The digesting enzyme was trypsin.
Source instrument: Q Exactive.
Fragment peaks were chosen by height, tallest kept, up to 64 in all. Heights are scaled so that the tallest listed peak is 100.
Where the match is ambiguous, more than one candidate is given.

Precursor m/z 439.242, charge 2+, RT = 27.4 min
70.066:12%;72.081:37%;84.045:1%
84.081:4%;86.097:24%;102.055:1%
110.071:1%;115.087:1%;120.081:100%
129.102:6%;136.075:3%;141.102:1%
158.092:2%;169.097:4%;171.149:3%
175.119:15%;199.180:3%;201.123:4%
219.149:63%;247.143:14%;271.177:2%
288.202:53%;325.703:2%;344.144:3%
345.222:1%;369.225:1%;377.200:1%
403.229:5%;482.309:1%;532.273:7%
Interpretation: FVVEDLR (firm, 99%)
Modified residues: none
Elemental formula: C40H64N10O12
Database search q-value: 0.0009
Observed mass: 876.469 Da
Order not shown by the fragments: F1-V2
Explained peaks:
ion	m/z
immonium V	72.081
immonium E-H2O	84.045
immonium L/I	86.097
immonium E	102.055
immonium F	120.081
y1-NH3	158.092
y1	175.119
a2	219.149
b2	247.143
y2-NH3	271.177
y2	288.202
int(VED)	344.144
y3	403.229
y4	532.273